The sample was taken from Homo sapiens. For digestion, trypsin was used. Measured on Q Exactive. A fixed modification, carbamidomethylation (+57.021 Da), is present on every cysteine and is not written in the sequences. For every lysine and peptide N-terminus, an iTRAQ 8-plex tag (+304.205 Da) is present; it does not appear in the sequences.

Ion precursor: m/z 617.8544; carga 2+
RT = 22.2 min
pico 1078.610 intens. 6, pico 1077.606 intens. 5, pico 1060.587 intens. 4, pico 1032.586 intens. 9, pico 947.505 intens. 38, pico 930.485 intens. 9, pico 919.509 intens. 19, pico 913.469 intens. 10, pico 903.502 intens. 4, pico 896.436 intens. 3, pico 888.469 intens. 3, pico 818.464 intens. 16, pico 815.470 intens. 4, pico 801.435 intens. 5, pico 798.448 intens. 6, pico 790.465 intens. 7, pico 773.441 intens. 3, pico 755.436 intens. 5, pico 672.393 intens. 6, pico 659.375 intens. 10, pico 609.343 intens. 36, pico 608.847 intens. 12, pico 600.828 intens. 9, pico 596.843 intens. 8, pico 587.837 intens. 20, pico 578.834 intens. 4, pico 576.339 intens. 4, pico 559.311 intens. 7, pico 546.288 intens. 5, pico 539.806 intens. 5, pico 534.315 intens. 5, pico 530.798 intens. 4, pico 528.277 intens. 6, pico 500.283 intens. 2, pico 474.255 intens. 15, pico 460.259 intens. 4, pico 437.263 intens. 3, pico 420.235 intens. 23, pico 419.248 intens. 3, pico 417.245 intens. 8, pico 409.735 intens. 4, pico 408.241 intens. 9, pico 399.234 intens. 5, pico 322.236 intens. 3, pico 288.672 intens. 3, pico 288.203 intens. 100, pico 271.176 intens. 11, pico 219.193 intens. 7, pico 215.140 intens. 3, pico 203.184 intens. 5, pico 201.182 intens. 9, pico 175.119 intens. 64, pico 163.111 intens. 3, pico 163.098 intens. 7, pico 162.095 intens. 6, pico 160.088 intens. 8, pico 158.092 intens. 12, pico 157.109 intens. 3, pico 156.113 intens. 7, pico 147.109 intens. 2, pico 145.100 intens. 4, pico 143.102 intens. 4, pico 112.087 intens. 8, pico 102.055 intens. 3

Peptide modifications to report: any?
No, none to report.

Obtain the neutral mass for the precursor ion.
1233.694 Da, from (m/z − 1.00728) × 2.

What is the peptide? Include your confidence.
DRIEEIR
Certainty: high, 98%

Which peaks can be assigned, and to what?
288.203 y2
175.119 y1
947.505 b5
609.343 p-NH3²⁺
420.235 b1
919.509 a5
818.464 b4
474.255 b5²⁺
608.847 p-H2O²⁺
158.092 y1-NH3
271.176 y2-NH3
659.375 y5
408.241 y6²⁺
930.485 b5-NH3
417.245 y3
112.087 immonium R-NH3
790.465 a4
559.311 b2-NH3
528.277 y4-H2O
798.448 y6-NH3
672.393 b3-NH3
801.435 b4-NH3
399.234 y3-H2O
546.288 y4
409.735 b4²⁺
1060.587 b6
530.798 b6²⁺
815.470 y6
576.339 b2
102.055 immonium E
157.109 y1-H2O

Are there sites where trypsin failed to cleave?
1, namely after R2.

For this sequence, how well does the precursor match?
Calculation gives m/z 617.8565, hence an error of -3.4 ppm.